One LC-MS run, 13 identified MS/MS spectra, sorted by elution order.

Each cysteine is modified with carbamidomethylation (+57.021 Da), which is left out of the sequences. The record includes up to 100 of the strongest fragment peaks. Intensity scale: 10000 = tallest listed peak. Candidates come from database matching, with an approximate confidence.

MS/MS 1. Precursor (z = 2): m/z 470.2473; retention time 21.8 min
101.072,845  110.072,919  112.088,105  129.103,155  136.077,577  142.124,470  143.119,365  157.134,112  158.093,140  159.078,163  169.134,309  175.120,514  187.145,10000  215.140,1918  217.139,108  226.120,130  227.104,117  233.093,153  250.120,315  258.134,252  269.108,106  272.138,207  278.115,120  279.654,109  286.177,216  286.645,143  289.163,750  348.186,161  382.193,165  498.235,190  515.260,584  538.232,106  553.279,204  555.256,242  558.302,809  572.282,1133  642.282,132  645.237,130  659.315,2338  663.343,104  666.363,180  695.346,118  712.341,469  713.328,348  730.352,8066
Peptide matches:
1. LMHPQTGR (prob. 90%)
Monoisotopic mass: 938.4756 Da | Protein's organism: Candida albicans
Ions assigned: 110.072 -> immonium H; 101.072 -> immonium Q; 558.302 -> y5; 175.120 -> y1; 382.193 -> b3; 348.186 -> y6(2+); 158.093 -> y1-NH3; 279.654 -> y5(2+); 217.139 -> a2; 112.088 -> immonium R-NH3

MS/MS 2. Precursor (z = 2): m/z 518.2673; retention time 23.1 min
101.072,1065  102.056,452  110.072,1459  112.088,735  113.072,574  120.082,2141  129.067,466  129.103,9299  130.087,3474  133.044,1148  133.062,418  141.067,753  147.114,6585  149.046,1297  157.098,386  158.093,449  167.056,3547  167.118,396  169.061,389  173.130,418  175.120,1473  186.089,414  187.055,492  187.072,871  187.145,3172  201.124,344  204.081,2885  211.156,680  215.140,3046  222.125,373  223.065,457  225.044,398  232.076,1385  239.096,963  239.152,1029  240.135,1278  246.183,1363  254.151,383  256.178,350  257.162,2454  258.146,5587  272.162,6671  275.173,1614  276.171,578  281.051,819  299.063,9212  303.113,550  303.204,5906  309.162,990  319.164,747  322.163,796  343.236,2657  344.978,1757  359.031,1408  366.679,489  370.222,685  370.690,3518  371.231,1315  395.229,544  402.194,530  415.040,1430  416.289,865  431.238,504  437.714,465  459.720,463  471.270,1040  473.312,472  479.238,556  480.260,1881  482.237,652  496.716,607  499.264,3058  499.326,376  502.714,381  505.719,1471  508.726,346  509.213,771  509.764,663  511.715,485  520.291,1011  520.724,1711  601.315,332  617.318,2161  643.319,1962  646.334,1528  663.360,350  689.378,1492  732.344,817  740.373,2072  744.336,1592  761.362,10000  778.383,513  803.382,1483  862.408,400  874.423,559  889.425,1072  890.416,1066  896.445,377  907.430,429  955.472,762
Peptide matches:
1. RVNEFDQK (prob. 99%)
Monoisotopic mass: 1034.5145 Da | Protein's organism: Candida albicans
Ions assigned: 761.362 -> b6; 129.103 -> y1-H2O; 147.114 -> y1; 258.146 -> y2-NH3; 130.087 -> y1-NH3; 499.264 -> b4; 257.162 -> y2-H2O; 120.082 -> immonium F; 275.173 -> y2; 744.336 -> b6-NH3; 646.334 -> b5; 889.425 -> b7; 101.072 -> immonium Q; 471.270 -> a4; 239.152 -> b2-NH3; 112.088 -> immonium R-NH3; 370.222 -> b3; 482.237 -> b4-NH3; 102.056 -> immonium E; 256.178 -> b2

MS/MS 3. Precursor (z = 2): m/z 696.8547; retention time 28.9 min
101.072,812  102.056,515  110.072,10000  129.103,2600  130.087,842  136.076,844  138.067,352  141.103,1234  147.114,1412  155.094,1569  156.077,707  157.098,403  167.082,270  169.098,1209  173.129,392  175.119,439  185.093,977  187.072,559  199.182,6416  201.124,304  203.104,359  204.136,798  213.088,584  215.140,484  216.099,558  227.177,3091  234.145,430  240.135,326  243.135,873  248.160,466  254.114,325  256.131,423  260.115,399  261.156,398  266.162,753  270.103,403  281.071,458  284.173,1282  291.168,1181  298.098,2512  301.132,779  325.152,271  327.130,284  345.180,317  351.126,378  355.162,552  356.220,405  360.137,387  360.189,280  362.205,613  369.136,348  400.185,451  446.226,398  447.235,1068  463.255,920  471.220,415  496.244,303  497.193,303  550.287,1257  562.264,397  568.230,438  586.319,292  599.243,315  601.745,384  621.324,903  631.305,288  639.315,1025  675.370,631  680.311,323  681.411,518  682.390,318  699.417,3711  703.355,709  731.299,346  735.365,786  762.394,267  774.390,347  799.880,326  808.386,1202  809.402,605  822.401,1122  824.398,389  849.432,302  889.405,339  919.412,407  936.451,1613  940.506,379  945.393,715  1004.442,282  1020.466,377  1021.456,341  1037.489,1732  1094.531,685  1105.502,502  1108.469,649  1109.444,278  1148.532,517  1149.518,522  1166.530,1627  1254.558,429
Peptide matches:
1. LLETNSNASTNTK (prob. 99%)
Monoisotopic mass: 1391.6892 Da | Protein's organism: Candida albicans
Ions assigned: 199.182 -> a2; 227.177 -> b2; 129.103 -> y1-H2O; 1037.489 -> y10; 1166.530 -> y11; 936.451 -> y9; 147.114 -> y1; 550.287 -> y5; 822.401 -> y8; 463.255 -> y4; 621.324 -> y6; 130.087 -> y1-NH3; 735.365 -> y7; 362.205 -> y3; 1149.518 -> y11-NH3; 1148.532 -> y11-H2O; 102.056 -> immonium E; 248.160 -> y2; 919.412 -> y9-NH3; 356.220 -> b3; 446.226 -> y4-NH3; 1020.466 -> y10-NH3; 345.180 -> y3-NH3; 631.305 -> y12-H2O(2+)
Another precursor seems to contribute: HCAQAYVDYHK, charge 2, m/z 696.31; its peaks: 284.173 -> y2; 298.098 -> b2; 369.136 -> b3; 447.235 -> y3; 497.193 -> b4; 562.264 -> y4; 568.230 -> b5; 731.299 -> b6; 824.398 -> y6; 945.393 -> b8; 1094.531 -> y9; 1254.558 -> y10

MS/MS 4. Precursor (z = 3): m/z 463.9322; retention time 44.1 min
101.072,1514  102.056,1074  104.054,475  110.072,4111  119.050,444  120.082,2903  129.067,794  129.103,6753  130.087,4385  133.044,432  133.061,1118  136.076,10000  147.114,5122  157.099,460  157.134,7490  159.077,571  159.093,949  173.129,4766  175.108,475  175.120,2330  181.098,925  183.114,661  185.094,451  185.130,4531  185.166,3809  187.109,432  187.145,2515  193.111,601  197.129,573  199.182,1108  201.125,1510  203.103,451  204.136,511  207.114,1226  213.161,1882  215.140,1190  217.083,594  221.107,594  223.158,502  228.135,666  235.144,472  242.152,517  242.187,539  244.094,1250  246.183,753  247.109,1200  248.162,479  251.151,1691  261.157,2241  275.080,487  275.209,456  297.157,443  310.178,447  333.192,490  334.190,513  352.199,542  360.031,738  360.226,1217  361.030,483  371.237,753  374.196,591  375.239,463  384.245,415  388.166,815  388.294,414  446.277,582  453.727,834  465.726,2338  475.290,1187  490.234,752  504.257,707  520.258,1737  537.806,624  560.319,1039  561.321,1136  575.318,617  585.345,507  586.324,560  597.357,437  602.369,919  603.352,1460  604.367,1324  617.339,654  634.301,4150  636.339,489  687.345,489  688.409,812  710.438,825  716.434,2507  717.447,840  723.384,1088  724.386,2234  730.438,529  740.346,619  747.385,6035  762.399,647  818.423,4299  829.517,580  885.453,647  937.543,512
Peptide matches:
1. TTLHYAVSELKK (prob. 99%)
Monoisotopic mass: 1388.7664 Da | Protein's organism: Candida albicans
Ions assigned: 136.076 -> immonium Y; 129.103 -> y1-H2O; 147.114 -> y1; 130.087 -> y1-NH3; 110.072 -> immonium H; 604.367 -> y5; 102.056 -> immonium E; 537.806 -> y9(2+); 352.199 -> int(TLH); 334.190 -> int(TLH-H2O); 937.543 -> y8; 585.345 -> y10-H2O(2+); 687.345 -> b6; 175.108 -> a2; 275.209 -> y2; 203.103 -> b2; 185.094 -> b2-H2O; 388.294 -> y3
Another precursor seems to contribute: VLIQTQVK, charge 2, m/z 464.80; its peaks: 213.161 -> b2; 246.183 -> y2; 475.290 -> y4; 603.352 -> y5; 716.434 -> y6; 829.517 -> y7

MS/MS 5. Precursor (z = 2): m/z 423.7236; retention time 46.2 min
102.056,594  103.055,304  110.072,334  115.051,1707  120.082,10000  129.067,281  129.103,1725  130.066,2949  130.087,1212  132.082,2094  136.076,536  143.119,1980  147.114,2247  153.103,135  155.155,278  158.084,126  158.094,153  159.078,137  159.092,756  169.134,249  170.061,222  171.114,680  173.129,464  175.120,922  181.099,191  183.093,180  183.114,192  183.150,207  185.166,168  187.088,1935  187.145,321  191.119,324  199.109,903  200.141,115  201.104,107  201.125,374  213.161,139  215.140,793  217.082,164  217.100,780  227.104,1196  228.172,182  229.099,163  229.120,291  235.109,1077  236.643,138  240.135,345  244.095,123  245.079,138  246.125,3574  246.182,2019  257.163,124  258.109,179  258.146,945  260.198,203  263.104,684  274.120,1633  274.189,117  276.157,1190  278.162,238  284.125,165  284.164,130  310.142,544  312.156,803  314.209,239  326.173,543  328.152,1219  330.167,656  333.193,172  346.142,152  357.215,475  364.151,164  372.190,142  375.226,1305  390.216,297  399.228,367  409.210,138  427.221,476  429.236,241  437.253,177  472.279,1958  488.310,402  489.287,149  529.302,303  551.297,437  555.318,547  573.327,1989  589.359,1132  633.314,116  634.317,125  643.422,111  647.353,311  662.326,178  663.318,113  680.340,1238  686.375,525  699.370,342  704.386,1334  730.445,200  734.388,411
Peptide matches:
1. SWTPEVK (prob. 99%)
Monoisotopic mass: 845.4283 Da | Protein's organism: Candida albicans
Ions assigned: 246.125 -> a2; 147.114 -> y1; 246.182 -> y2; 573.327 -> y5; 472.279 -> y4; 129.103 -> y1-H2O; 274.120 -> b2; 375.226 -> y3; 328.152 -> int(TPE); 130.087 -> y1-NH3; 159.092 -> immonium W; 102.056 -> immonium E; 555.318 -> y5-H2O; 310.142 -> int(TPE-H2O); 326.173 -> int(PEV); 427.221 -> int(TPEV); 357.215 -> y3-H2O; 278.162 -> y5-H2O(2+); 228.172 -> y2-H2O; 236.643 -> y4(2+)

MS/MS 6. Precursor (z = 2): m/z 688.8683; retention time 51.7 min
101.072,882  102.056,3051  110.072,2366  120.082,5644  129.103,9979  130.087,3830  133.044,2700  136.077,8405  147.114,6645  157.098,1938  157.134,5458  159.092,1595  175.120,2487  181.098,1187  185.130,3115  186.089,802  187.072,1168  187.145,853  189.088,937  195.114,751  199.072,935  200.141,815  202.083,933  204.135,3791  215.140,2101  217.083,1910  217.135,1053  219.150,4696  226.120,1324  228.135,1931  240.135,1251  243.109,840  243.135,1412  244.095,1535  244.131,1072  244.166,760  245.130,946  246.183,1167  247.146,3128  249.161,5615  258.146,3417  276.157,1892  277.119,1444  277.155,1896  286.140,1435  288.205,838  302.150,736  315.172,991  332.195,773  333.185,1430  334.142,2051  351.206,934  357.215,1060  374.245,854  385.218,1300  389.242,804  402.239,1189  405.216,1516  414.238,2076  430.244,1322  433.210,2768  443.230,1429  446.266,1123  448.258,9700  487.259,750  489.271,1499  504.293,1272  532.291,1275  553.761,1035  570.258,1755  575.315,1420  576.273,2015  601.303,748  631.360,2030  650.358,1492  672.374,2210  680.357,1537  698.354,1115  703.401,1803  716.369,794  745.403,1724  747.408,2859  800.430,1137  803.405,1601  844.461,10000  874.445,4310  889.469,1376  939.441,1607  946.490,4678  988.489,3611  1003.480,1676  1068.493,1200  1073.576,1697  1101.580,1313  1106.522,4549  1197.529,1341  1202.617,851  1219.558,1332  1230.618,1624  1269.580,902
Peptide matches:
1. RVEFVNENLEK (prob. 99%)
Monoisotopic mass: 1375.7096 Da | Protein's organism: Candida albicans
Ions assigned: 129.103 -> y1-H2O; 147.114 -> y1; 120.082 -> immonium F; 874.445 -> b7; 130.087 -> y1-NH3; 988.489 -> b8; 258.146 -> y2-H2O; 102.056 -> immonium E; 631.360 -> b5; 276.157 -> y2; 745.403 -> b6; 1073.576 -> a9; 1230.618 -> b10; 680.357 -> precursor-NH3(2+); 1101.580 -> b9; 385.218 -> b3; 532.291 -> b4; 504.293 -> a4; 1202.617 -> y10-H2O; 389.242 -> y3

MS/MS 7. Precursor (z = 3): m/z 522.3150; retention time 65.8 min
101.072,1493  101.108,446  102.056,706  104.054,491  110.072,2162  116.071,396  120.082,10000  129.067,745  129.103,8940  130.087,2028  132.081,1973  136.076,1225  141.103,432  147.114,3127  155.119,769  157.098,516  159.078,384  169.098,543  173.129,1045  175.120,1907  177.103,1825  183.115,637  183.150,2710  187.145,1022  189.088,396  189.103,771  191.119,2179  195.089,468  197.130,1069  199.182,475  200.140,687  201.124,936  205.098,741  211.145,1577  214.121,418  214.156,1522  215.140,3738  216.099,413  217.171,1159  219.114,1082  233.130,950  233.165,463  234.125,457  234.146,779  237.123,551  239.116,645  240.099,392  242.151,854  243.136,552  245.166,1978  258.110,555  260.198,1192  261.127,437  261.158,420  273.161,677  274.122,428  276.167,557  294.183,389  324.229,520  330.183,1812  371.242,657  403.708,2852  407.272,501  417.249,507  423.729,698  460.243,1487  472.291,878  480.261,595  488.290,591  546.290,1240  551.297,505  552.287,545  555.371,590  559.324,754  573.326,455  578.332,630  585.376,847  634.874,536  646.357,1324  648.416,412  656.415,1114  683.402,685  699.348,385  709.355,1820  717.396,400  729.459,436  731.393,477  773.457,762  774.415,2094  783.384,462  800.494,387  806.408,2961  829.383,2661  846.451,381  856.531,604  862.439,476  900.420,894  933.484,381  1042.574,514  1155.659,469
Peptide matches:
1. KAPILEQHQIFLK (prob. 99%)
Monoisotopic mass: 1563.9137 Da | Protein's organism: Candida albicans
Ions assigned: 120.082 -> immonium F; 129.103 -> y1-H2O; 147.114 -> y1; 110.072 -> immonium H; 130.087 -> y1-NH3; 101.072 -> immonium Q; 260.198 -> y2; 197.130 -> b4-NH3(2+); 102.056 -> immonium E; 200.140 -> b2; 683.402 -> y11(2+); 183.115 -> b2-NH3; 578.332 -> y9(2+); 634.874 -> y10(2+); 324.229 -> int(PIL); 1042.574 -> y8; 407.272 -> y3; 1155.659 -> y9; 101.108 -> a1; 648.416 -> y5

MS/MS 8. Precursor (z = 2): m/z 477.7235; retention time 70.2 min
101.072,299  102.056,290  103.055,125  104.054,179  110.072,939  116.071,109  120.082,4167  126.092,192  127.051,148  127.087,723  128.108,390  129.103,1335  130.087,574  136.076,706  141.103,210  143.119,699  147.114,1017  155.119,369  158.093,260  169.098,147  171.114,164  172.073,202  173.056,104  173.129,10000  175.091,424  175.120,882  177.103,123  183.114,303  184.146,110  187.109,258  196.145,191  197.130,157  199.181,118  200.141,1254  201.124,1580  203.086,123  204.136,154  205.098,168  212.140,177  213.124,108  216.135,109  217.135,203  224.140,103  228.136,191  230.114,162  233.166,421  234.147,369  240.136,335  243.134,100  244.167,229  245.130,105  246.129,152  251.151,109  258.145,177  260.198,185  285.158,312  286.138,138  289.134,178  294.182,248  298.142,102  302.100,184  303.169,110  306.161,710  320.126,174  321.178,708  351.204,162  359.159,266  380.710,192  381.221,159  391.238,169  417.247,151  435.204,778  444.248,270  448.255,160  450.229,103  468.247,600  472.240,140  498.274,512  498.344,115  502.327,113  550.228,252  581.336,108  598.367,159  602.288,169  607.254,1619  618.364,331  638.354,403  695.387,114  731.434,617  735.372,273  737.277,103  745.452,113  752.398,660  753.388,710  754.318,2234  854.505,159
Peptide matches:
1. SLFGDEMR (prob. 99%)
Monoisotopic mass: 953.4277 Da | Protein's organism: Candida albicans
Ions assigned: 173.129 -> a2; 120.082 -> immonium F; 754.318 -> y6; 607.254 -> y5; 201.124 -> b2; 175.120 -> y1; 435.204 -> y3; 306.161 -> y2; 183.114 -> b2-H2O; 102.056 -> immonium E; 158.093 -> y1-NH3; 550.228 -> y4; 302.100 -> int(GDE); 104.054 -> immonium M; 289.134 -> y2-NH3; 320.126 -> int(FGD); 205.098 -> int(FG); 177.103 -> int(FG-CO); 173.056 -> int(GD)

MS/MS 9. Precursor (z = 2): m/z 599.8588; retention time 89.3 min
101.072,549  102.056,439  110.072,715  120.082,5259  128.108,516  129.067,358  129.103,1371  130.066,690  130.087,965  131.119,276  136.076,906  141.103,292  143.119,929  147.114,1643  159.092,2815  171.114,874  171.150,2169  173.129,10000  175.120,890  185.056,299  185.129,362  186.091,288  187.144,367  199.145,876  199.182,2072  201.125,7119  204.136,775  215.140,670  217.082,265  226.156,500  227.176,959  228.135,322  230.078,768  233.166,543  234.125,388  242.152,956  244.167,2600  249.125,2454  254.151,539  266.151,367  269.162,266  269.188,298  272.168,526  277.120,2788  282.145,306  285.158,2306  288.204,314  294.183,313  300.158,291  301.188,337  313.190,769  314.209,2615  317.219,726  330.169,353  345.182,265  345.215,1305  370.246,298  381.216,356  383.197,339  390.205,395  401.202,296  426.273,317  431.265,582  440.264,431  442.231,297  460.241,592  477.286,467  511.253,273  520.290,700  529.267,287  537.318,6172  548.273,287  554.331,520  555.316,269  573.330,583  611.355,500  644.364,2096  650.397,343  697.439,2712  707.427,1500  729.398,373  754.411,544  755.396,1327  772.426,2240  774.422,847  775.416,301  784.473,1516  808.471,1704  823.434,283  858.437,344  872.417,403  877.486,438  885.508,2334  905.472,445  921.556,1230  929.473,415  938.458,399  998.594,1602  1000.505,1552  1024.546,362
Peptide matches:
1. SIIIQALDTPK (prob. 99%)
Monoisotopic mass: 1197.6969 Da | Protein's organism: Candida albicans
Ions assigned: 173.129 -> a2; 201.125 -> b2; 314.209 -> b3; 244.167 -> y2; 885.508 -> y8; 772.426 -> y7; 644.364 -> y6; 147.114 -> y1; 998.594 -> y9; 129.103 -> y1-H2O; 755.396 -> y7-NH3; 345.215 -> y3; 130.087 -> y1-NH3; 313.190 -> int(IQA); 460.241 -> y4; 573.330 -> y5; 101.072 -> immonium Q; 754.411 -> y7-H2O; 226.156 -> y2-H2O; 330.169 -> int(LDT); 426.273 -> int(IIQA); 442.231 -> y4-H2O; 401.202 -> int(ALDT); 300.158 -> int(ALD); 555.316 -> y5-H2O

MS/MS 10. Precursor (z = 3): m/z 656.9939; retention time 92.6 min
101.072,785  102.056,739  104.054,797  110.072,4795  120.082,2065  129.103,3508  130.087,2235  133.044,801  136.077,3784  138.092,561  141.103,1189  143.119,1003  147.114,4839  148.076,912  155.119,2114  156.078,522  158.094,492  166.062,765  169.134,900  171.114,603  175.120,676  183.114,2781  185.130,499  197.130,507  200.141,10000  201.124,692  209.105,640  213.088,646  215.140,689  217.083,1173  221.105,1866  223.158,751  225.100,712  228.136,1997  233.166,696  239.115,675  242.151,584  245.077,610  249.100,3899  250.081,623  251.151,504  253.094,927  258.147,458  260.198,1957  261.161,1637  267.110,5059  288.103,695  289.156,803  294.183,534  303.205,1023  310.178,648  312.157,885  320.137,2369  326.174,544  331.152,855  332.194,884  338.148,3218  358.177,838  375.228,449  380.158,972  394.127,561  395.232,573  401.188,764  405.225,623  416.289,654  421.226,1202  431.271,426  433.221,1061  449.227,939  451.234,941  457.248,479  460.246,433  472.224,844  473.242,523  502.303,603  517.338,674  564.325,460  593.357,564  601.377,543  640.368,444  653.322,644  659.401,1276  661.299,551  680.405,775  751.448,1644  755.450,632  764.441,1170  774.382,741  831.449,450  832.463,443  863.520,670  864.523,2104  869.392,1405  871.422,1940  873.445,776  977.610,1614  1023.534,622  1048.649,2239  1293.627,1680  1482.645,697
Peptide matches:
1. NLPVDHPDLVSEYDDIK (prob. 90%)
Monoisotopic mass: 1967.9476 Da | Protein's organism: Candida albicans
Ions assigned: 200.141 -> a2; 147.114 -> y1; 110.072 -> immonium H; 136.077 -> immonium Y; 129.103 -> y1-H2O; 130.087 -> y1-NH3; 228.136 -> b2; 260.198 -> y2; 871.422 -> y15(2+); 1293.627 -> y11; 869.392 -> y7; 312.157 -> int(PVD); 102.056 -> immonium E; 653.322 -> y5; 394.127 -> int(YDD); 661.299 -> int(PVDHPD); 326.174 -> int(PDL); 375.228 -> y3
Another precursor seems to contribute: EHALLAYTLGVK, charge 2, m/z 657.88; its peaks: 267.110 -> b2; 303.205 -> y3; 338.148 -> b3; 416.289 -> y4; 451.234 -> b4; 517.338 -> y5; 680.405 -> y6; 864.523 -> y8; 977.610 -> y9; 1048.649 -> y10

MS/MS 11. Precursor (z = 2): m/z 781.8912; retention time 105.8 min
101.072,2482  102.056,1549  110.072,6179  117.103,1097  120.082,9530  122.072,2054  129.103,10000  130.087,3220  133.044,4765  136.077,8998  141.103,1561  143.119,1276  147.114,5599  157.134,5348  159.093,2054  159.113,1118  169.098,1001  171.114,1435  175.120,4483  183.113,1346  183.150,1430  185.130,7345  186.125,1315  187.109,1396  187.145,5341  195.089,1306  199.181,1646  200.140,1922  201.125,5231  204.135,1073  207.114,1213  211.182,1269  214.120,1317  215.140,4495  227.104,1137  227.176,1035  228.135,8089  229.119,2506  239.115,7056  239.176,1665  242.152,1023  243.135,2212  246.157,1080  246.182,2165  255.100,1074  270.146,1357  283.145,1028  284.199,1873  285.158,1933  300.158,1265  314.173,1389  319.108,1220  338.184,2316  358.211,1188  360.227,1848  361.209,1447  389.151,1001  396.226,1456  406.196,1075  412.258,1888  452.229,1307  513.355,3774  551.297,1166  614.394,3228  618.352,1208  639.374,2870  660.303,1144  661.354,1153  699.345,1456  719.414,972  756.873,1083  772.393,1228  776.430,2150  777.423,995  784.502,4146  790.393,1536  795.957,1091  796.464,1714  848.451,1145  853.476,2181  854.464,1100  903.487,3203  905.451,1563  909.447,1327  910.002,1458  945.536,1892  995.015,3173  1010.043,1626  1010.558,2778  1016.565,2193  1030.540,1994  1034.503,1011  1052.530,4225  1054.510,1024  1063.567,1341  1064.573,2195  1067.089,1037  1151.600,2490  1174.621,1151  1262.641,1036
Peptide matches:
1. DICSALLESDVNVK (prob. 90%)
Monoisotopic mass: 1561.7658 Da
Ions assigned: 129.103 -> y1-H2O; 147.114 -> y1; 201.125 -> a2; 133.044 -> immonium C(cam); 130.087 -> y1-NH3; 903.487 -> y8; 229.119 -> b2; 1016.565 -> y9; 246.182 -> y2; 360.227 -> y3; 102.056 -> immonium E; 790.393 -> y7; 772.393 -> y7-H2O; 661.354 -> y6; 660.303 -> b6; 389.151 -> b3

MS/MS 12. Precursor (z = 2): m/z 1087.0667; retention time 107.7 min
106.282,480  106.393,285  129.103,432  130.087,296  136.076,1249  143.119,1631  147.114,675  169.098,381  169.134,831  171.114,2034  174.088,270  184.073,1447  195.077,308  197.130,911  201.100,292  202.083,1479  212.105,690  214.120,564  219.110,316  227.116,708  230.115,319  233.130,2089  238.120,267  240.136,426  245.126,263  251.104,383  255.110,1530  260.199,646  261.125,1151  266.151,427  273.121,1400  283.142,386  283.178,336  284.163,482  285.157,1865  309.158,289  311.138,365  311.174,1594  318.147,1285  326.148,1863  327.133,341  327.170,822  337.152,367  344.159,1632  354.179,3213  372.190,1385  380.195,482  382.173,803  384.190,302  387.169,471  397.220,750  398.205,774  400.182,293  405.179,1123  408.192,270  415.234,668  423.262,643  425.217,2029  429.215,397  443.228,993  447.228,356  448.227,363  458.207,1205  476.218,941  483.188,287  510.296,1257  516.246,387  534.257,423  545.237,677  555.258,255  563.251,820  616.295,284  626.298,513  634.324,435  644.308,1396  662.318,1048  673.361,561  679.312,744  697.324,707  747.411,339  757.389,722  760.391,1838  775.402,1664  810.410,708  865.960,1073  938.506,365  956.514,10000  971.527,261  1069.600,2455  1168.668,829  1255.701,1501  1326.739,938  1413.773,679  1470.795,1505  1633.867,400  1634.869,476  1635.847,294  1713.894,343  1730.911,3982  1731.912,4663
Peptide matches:
1. AVNSAPYGSASVIPVSYSYIK (prob. 99%)
Monoisotopic mass: 2172.1103 Da | Protein's organism: Candida albicans
Ions assigned: 956.514 -> y8; 1731.912 -> y16 iso1; 1730.911 -> y16; 354.179 -> b4-H2O; 1069.600 -> y9; 233.130 -> int(PY-CO); 171.114 -> b2; 425.217 -> b5-H2O; 285.157 -> b3; 760.391 -> y6; 143.119 -> a2; 255.110 -> int(NSA-H2O); 1470.795 -> y14; 1255.701 -> y11; 202.083 -> int(NS); 184.073 -> int(NS-H2O); 273.121 -> int(NSA); 372.190 -> b4; 318.147 -> int(PYG); 510.296 -> y4; 136.076 -> immonium Y; 261.125 -> int(PY); 405.179 -> int(PYGS); 865.960 -> y16(2+); 443.228 -> b5; 476.218 -> int(PYGSA); 1326.739 -> y12; 197.130 -> int(PV); 169.134 -> int(PV-CO); 1168.668 -> y10; 563.251 -> int(PYGSAS); 697.324 -> int(PVSYSY); 1413.773 -> y13; 147.114 -> y1; 415.234 -> a5; 260.199 -> y2; 423.262 -> y3; 214.120 -> int(VN); 673.361 -> y5; 284.163 -> int(PVS); 1634.869 -> y15 iso1; 129.103 -> y1-H2O; 266.151 -> int(PVS-H2O); 534.257 -> int(PVSYS); 1633.867 -> y15; 251.104 -> int(SY); 169.098 -> int(AP); 938.506 -> y8-H2O; 447.228 -> int(PVSY); 1713.894 -> y16-NH3; 130.087 -> y1-NH3; 174.088 -> int(NS-CO)

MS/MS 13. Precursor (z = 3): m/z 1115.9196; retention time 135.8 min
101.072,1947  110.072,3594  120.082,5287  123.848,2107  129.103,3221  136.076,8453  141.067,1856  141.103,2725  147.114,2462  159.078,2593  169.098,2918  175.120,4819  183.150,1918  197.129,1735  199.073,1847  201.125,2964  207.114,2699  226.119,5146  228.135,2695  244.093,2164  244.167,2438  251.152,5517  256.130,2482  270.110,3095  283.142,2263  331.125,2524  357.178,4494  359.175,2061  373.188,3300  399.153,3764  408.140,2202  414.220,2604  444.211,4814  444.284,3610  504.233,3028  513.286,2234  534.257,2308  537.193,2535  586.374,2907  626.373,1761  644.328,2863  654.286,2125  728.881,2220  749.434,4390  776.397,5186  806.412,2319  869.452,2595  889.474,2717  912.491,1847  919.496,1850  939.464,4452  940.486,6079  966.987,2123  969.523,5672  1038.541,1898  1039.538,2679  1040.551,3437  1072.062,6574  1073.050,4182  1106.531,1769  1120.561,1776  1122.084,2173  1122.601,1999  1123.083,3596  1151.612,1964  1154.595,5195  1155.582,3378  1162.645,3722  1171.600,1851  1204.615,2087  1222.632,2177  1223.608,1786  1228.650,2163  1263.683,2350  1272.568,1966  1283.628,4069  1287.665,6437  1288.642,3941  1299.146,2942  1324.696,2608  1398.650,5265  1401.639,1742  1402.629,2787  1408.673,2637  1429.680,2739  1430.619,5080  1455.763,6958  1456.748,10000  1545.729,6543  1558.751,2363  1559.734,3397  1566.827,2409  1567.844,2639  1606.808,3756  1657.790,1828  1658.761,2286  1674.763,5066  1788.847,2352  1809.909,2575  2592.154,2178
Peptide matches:
1. IHYVLNEAPANWQGSVGFVTPEIIDTHLPK (prob. 90%)
Monoisotopic mass: 3344.7194 Da | Protein's organism: Candida albicans
Ions assigned: 136.076 -> immonium Y; 940.486 -> b8; 969.523 -> y18(2+); 251.152 -> b2; 120.082 -> immonium F; 1162.645 -> y10; 110.072 -> immonium H; 129.103 -> y1-H2O; 1408.673 -> b12; 414.220 -> b3; 869.452 -> b7; 147.114 -> y1; 244.167 -> y2; 1566.827 -> y14; 1263.683 -> y11; 513.286 -> b4; 1222.632 -> b11; 1204.615 -> b11-H2O; 101.072 -> immonium Q; 626.373 -> b5

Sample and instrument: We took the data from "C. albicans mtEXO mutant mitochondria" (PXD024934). This sample is of Candida albicans origin. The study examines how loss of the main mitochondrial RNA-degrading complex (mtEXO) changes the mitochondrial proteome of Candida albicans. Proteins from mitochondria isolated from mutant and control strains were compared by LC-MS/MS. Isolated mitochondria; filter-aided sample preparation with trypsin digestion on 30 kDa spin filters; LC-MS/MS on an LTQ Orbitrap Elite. Experimental condition: material: isolated mitochondria; extract: FASP trypsin digest. Cleaved with trypsin. The spectra come from LTQ Orbitrap Elite, and fragmentation was by HCD.